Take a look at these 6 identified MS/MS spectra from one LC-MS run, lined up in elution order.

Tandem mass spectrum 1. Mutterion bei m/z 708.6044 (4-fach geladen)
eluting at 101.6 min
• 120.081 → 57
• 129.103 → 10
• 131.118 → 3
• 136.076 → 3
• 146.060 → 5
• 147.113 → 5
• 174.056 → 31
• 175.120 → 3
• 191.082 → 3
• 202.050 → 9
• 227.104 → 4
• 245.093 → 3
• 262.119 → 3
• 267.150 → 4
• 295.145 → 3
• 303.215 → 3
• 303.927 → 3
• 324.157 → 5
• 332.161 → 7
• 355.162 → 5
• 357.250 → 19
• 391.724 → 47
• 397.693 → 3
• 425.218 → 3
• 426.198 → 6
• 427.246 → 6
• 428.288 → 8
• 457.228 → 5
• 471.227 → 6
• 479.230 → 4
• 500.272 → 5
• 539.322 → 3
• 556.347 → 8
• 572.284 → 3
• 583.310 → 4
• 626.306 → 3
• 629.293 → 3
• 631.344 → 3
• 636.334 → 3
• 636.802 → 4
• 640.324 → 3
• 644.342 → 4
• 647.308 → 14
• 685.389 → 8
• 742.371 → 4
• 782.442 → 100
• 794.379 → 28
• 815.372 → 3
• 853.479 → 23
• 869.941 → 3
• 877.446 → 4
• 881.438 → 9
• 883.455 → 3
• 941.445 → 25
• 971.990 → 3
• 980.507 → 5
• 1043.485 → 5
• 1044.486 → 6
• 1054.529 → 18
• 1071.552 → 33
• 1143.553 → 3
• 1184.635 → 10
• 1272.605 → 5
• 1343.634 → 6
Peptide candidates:
- KSGDPGSLFGFSLAMHWQLQPEDKR, probability 90%
PTMs: none; Error: +0.9 ppm; Intensity explained: 13%; Bonds covered: 7 of 24; Organism: Mus musculus; Residues the ladder does not order: K1-S7, G10-F11, S12-Q20, P21-D23
Assigned peaks:
• 120.081 → 57 = immonium F
• 129.103 → 10 = unassigned
• 131.118 → 3 = unassigned
• 136.076 → 3 = unassigned
• 146.060 → 5 = unassigned
• 147.113 → 5 = unassigned
• 174.056 → 31 = unassigned
• 175.120 → 3 = y1
• 191.082 → 3 = unassigned
• 202.050 → 9 = unassigned
• 227.104 → 4 = unassigned
• 245.093 → 3 = unassigned
• 262.119 → 3 = unassigned
• 267.150 → 4 = unassigned
• 295.145 → 3 = unassigned
• 303.215 → 3 = y2
• 303.927 → 3 = unassigned
• 324.157 → 5 = unassigned
• 332.161 → 7 = unassigned
• 355.162 → 5 = unassigned
• 357.250 → 19 = unassigned
• 391.724 → 47 = unassigned
• 397.693 → 3 = unassigned
• 425.218 → 3 = unassigned
• 426.198 → 6 = unassigned
• 427.246 → 6 = unassigned
• 428.288 → 8 = unassigned
• 457.228 → 5 = unassigned
• 471.227 → 6 = unassigned
• 479.230 → 4 = unassigned
• 500.272 → 5 = unassigned
• 539.322 → 3 = unassigned
• 556.347 → 8 = unassigned
• 572.284 → 3 = unassigned
• 583.310 → 4 = unassigned
• 626.306 → 3 = unassigned
• 629.293 → 3 = b7
• 631.344 → 3 = unassigned
• 636.334 → 3 = unassigned
• 636.802 → 4 = unassigned
• 640.324 → 3 = unassigned
• 644.342 → 4 = y5
• 647.308 → 14 = unassigned
• 685.389 → 8 = unassigned
• 742.371 → 4 = b8
• 782.442 → 100 = unassigned
• 794.379 → 28 = unassigned
• 815.372 → 3 = unassigned
• 853.479 → 23 = unassigned
• 869.941 → 3 = y14^2
• 877.446 → 4 = unassigned
• 881.438 → 9 = unassigned
• 883.455 → 3 = unassigned
• 941.445 → 25 = unassigned
• 971.990 → 3 = y16^2
• 980.507 → 5 = unassigned
• 1043.485 → 5 = unassigned
• 1044.486 → 6 = unassigned
• 1054.529 → 18 = unassigned
• 1071.552 → 33 = unassigned
• 1143.553 → 3 = unassigned
• 1184.635 → 10 = unassigned
• 1272.605 → 5 = unassigned
• 1343.634 → 6 = y24-17^2

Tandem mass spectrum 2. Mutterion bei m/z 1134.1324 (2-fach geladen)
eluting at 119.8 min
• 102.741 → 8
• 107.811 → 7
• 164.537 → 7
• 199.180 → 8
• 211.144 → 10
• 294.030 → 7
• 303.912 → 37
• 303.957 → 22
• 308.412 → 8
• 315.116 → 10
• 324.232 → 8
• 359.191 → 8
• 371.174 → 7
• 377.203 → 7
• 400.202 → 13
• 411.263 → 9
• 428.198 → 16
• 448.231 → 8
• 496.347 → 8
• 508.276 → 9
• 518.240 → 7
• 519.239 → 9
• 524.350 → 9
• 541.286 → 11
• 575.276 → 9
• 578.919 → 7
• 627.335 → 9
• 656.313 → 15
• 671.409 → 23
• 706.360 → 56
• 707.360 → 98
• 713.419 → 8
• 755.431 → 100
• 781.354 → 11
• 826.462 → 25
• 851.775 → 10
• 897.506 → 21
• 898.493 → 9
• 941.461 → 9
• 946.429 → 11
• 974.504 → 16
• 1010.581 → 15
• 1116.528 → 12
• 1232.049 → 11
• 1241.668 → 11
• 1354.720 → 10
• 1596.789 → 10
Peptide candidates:
- LSPLLFLENTEIAAPPLAETK, probability 90%
PTMs: none; Error: +1.9 ppm; Intensity explained: 33%; Bonds covered: 9 of 20; Organism: Mus musculus; Residues the ladder does not order: L1-L4, L7-E8, N9-E11, P15-A18, E19-K21
Assigned peaks:
• 102.741 → 8 = unassigned
• 107.811 → 7 = unassigned
• 164.537 → 7 = unassigned
• 199.180 → 8 = unassigned
• 211.144 → 10 = unassigned
• 294.030 → 7 = unassigned
• 303.912 → 37 = unassigned
• 303.957 → 22 = unassigned
• 308.412 → 8 = unassigned
• 315.116 → 10 = unassigned
• 324.232 → 8 = unassigned
• 359.191 → 8 = y3-18
• 371.174 → 7 = unassigned
• 377.203 → 7 = y3
• 400.202 → 13 = unassigned
• 411.263 → 9 = b4
• 428.198 → 16 = unassigned
• 448.231 → 8 = unassigned
• 496.347 → 8 = a5
• 508.276 → 9 = internal-PPLAE
• 518.240 → 7 = unassigned
• 519.239 → 9 = unassigned
• 524.350 → 9 = b5
• 541.286 → 11 = unassigned
• 575.276 → 9 = unassigned
• 578.919 → 7 = unassigned
• 627.335 → 9 = unassigned
• 656.313 → 15 = unassigned
• 671.409 → 23 = b6
• 706.360 → 56 = unassigned
• 707.360 → 98 = unassigned
• 713.419 → 8 = internal-PLLFLE
• 755.431 → 100 = y7
• 781.354 → 11 = unassigned
• 826.462 → 25 = y8
• 851.775 → 10 = unassigned
• 897.506 → 21 = y9
• 898.493 → 9 = unassigned
• 941.461 → 9 = unassigned
• 946.429 → 11 = unassigned
• 974.504 → 16 = unassigned
• 1010.581 → 15 = y10
• 1116.528 → 12 = unassigned
• 1232.049 → 11 = unassigned
• 1241.668 → 11 = unassigned
• 1354.720 → 10 = y13
• 1596.789 → 10 = unassigned

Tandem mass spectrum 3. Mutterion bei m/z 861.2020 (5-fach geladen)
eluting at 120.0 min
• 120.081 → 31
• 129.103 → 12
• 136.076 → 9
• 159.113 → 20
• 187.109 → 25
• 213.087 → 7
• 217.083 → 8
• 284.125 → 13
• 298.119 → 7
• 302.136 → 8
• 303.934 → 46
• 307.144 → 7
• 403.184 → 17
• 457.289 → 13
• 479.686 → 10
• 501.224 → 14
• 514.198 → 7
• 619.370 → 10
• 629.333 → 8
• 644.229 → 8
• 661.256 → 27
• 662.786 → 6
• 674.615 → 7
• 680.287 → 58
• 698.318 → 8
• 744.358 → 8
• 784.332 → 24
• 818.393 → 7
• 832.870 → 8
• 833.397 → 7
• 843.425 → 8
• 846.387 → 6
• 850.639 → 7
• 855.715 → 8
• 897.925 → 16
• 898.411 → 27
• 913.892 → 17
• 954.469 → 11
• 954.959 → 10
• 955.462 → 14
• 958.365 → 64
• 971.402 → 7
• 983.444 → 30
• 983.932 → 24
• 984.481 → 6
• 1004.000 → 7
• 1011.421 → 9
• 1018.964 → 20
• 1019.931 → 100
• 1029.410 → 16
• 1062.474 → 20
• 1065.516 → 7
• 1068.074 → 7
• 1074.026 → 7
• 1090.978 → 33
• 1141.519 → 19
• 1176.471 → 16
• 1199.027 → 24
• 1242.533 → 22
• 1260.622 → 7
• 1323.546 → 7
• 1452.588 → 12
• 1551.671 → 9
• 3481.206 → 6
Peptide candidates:
- QC(+57.02)IELEQQFDFLKDLVASVPDMQGDGEDNHVDGDKGPR, probability 90%
PTMs: carbamidomethylation on C2; Error: +2.2 ppm; Intensity explained: 34%; Bonds covered: 13 of 37; Organism: Mus musculus; Residues the ladder does not order: Q1-F11, L12-D14, A17-V19, M22-Q23, G24-D25, G26-H30, G33-D34, K35-R38
Assigned peaks:
• 120.081 → 31 = immonium F
• 129.103 → 12 = unassigned
• 136.076 → 9 = unassigned
• 159.113 → 20 = unassigned
• 187.109 → 25 = unassigned
• 213.087 → 7 = unassigned
• 217.083 → 8 = unassigned
• 284.125 → 13 = unassigned
• 298.119 → 7 = unassigned
• 302.136 → 8 = unassigned
• 303.934 → 46 = unassigned
• 307.144 → 7 = unassigned
• 403.184 → 17 = unassigned
• 457.289 → 13 = y4
• 479.686 → 10 = unassigned
• 501.224 → 14 = unassigned
• 514.198 → 7 = b4-17
• 619.370 → 10 = unassigned
• 629.333 → 8 = y6
• 644.229 → 8 = unassigned
• 661.256 → 27 = unassigned
• 662.786 → 6 = unassigned
• 674.615 → 7 = unassigned
• 680.287 → 58 = y19^3
• 698.318 → 8 = y13^2
• 744.358 → 8 = y7
• 784.332 → 24 = y15^2
• 818.393 → 7 = unassigned
• 832.870 → 8 = unassigned
• 833.397 → 7 = unassigned
• 843.425 → 8 = y8
• 846.387 → 6 = unassigned
• 850.639 → 7 = unassigned
• 855.715 → 8 = unassigned
• 897.925 → 16 = b14^2
• 898.411 → 27 = unassigned
• 913.892 → 17 = y17^2
• 954.469 → 11 = b15^2
• 954.959 → 10 = unassigned
• 955.462 → 14 = y27^3
• 958.365 → 64 = unassigned
• 971.402 → 7 = y18^2
• 983.444 → 30 = unassigned
• 983.932 → 24 = unassigned
• 984.481 → 6 = unassigned
• 1004.000 → 7 = b16^2
• 1011.421 → 9 = y19-17^2
• 1018.964 → 20 = unassigned
• 1019.931 → 100 = y19^2
• 1029.410 → 16 = unassigned
• 1062.474 → 20 = unassigned
• 1065.516 → 7 = unassigned
• 1068.074 → 7 = unassigned
• 1074.026 → 7 = b18-18^2
• 1090.978 → 33 = unassigned
• 1141.519 → 19 = unassigned
• 1176.471 → 16 = unassigned
• 1199.027 → 24 = unassigned
• 1242.533 → 22 = unassigned
• 1260.622 → 7 = unassigned
• 1323.546 → 7 = unassigned
• 1452.588 → 12 = unassigned
• 1551.671 → 9 = unassigned
• 3481.206 → 6 = unassigned

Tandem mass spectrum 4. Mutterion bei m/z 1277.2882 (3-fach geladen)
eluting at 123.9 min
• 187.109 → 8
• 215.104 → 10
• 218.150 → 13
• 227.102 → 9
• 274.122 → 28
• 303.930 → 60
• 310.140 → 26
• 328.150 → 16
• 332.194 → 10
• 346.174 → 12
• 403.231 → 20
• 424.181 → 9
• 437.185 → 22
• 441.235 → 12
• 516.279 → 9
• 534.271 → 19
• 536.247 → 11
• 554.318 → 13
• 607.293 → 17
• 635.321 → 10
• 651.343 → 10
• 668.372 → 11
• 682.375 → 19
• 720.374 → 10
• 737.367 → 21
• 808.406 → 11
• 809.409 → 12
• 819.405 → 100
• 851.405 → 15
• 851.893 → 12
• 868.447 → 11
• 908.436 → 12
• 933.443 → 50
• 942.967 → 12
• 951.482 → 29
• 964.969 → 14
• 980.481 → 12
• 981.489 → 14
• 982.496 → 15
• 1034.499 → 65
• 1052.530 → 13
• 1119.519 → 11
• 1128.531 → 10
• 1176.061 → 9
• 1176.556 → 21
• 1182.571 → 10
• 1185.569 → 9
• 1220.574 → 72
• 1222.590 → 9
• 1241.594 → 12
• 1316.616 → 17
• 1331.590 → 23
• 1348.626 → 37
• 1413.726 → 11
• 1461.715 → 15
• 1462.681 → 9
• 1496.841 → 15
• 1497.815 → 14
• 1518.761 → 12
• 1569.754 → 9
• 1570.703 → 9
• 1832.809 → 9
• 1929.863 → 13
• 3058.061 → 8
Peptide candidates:
- DVEDESTGLEKIEQQLNPETLLQWTNPSTMANAK, probability 90%
PTMs: none; Error: +1.7 ppm; Intensity explained: 61%; Bonds covered: 16 of 33; Organism: Mus musculus; Residues the ladder does not order: D1-V2, E3-I12, E13-Q15, L16-N17, P18-T20, P27-S28, A33-K34
Assigned peaks:
• 187.109 → 8 = a2
• 215.104 → 10 = b2
• 218.150 → 13 = y2
• 227.102 → 9 = internal-PE
• 274.122 → 28 = unassigned
• 303.930 → 60 = unassigned
• 310.140 → 26 = internal-PET-18
• 328.150 → 16 = internal-PET
• 332.194 → 10 = y3
• 346.174 → 12 = unassigned
• 403.231 → 20 = y4
• 424.181 → 9 = unassigned
• 437.185 → 22 = unassigned
• 441.235 → 12 = internal-PETL
• 516.279 → 9 = unassigned
• 534.271 → 19 = y5
• 536.247 → 11 = unassigned
• 554.318 → 13 = internal-PETLL
• 607.293 → 17 = unassigned
• 635.321 → 10 = y6
• 651.343 → 10 = unassigned
• 668.372 → 11 = unassigned
• 682.375 → 19 = internal-PETLLQ
• 720.374 → 10 = unassigned
• 737.367 → 21 = unassigned
• 808.406 → 11 = unassigned
• 809.409 → 12 = unassigned
• 819.405 → 100 = y8
• 851.405 → 15 = b15^2
• 851.893 → 12 = unassigned
• 868.447 → 11 = unassigned
• 908.436 → 12 = unassigned
• 933.443 → 50 = y9
• 942.967 → 12 = y17-17^2
• 951.482 → 29 = y17^2
• 964.969 → 14 = b17^2
• 980.481 → 12 = unassigned
• 981.489 → 14 = unassigned
• 982.496 → 15 = unassigned
• 1034.499 → 65 = y10
• 1052.530 → 13 = unassigned
• 1119.519 → 11 = b20-18^2
• 1128.531 → 10 = b20^2
• 1176.061 → 9 = b21-18^2
• 1176.556 → 21 = b21-17^2
• 1182.571 → 10 = unassigned
• 1185.569 → 9 = unassigned
• 1220.574 → 72 = y11
• 1222.590 → 9 = unassigned
• 1241.594 → 12 = b22^2
• 1316.616 → 17 = b12
• 1331.590 → 23 = y12-17
• 1348.626 → 37 = y12
• 1413.726 → 11 = unassigned
• 1461.715 → 15 = y13
• 1462.681 → 9 = unassigned
• 1496.841 → 15 = unassigned
• 1497.815 → 14 = unassigned
• 1518.761 → 12 = y27-18^2
• 1569.754 → 9 = unassigned
• 1570.703 → 9 = unassigned
• 1832.809 → 9 = unassigned
• 1929.863 → 13 = unassigned
• 3058.061 → 8 = unassigned

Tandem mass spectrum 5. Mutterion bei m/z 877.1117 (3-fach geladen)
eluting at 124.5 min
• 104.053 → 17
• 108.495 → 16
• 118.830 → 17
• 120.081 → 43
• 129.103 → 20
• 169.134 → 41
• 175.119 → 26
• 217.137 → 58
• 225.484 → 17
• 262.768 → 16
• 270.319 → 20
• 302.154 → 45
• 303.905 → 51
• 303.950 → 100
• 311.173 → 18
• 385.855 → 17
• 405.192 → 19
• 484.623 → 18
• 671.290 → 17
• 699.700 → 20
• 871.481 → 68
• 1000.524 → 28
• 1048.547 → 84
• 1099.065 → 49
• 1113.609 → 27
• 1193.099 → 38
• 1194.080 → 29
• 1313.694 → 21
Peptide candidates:
- LMGMTPWEQELSLLEPWIGKDR, probability 90%
PTMs: none; Error: +2.0 ppm; Intensity explained: 47%; Bonds covered: 8 of 21; Organism: Mus musculus; Residues the ladder does not order: L1-M2, P6-L13, P16-D21
Assigned peaks:
• 104.053 → 17 = immonium M
• 108.495 → 16 = unassigned
• 118.830 → 17 = unassigned
• 120.081 → 43 = unassigned
• 129.103 → 20 = unassigned
• 169.134 → 41 = unassigned
• 175.119 → 26 = y1
• 217.137 → 58 = a2
• 225.484 → 17 = unassigned
• 262.768 → 16 = unassigned
• 270.319 → 20 = unassigned
• 302.154 → 45 = b3
• 303.905 → 51 = unassigned
• 303.950 → 100 = unassigned
• 311.173 → 18 = unassigned
• 385.855 → 17 = unassigned
• 405.192 → 19 = unassigned
• 484.623 → 18 = unassigned
• 671.290 → 17 = unassigned
• 699.700 → 20 = unassigned
• 871.481 → 68 = y7
• 1000.524 → 28 = y8
• 1048.547 → 84 = y17^2
• 1099.065 → 49 = y18^2
• 1113.609 → 27 = y9
• 1193.099 → 38 = y20^2
• 1194.080 → 29 = unassigned
• 1313.694 → 21 = unassigned

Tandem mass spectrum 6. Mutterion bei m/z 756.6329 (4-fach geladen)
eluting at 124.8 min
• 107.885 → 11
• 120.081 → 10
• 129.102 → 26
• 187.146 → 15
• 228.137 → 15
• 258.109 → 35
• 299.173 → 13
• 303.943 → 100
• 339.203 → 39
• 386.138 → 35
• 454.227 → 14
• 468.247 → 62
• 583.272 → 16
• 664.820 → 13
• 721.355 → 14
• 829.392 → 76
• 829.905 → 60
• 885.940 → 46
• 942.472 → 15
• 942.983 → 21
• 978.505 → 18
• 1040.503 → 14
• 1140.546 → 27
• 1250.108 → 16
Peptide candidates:
- LNNALGEEVEALISELC(+57.02)KPNEFDKYK, probability 90%
PTMs: carbamidomethylation on C17; Error: +2.2 ppm; Intensity explained: 36%; Bonds covered: 7 of 25; Organism: Mus musculus; Residues the ladder does not order: L1-N2, N3-A11, S14-E15, C17-K18, P19-K26
Assigned peaks:
• 107.885 → 11 = unassigned
• 120.081 → 10 = immonium F
• 129.102 → 26 = y1-18
• 187.146 → 15 = unassigned
• 228.137 → 15 = b2
• 258.109 → 35 = unassigned
• 299.173 → 13 = unassigned
• 303.943 → 100 = unassigned
• 339.203 → 39 = unassigned
• 386.138 → 35 = unassigned
• 454.227 → 14 = unassigned
• 468.247 → 62 = unassigned
• 583.272 → 16 = unassigned
• 664.820 → 13 = y10^2
• 721.355 → 14 = y11^2
• 829.392 → 76 = y13^2
• 829.905 → 60 = unassigned
• 885.940 → 46 = y14^2
• 942.472 → 15 = y15^2
• 942.983 → 21 = unassigned
• 978.505 → 18 = unassigned
• 1040.503 → 14 = y8
• 1140.546 → 27 = b11
• 1250.108 → 16 = unassigned

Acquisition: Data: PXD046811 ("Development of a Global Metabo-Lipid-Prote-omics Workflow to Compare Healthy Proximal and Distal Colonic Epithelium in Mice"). The sample comes from Mus musculus. MTBE/MeOH/NH4Cl extraction; protein pellet lysed in urea, reduced, alkylated, trypsin digested, C18 desalted; nanoLC Q Exactive HF-X, DDA, positive mode. Sample conditions: genotype: wild type; health: healthy. Protein cleavage by trypsin. Precursors were fragmented using HCD; instrument: Q Exactive HF-X.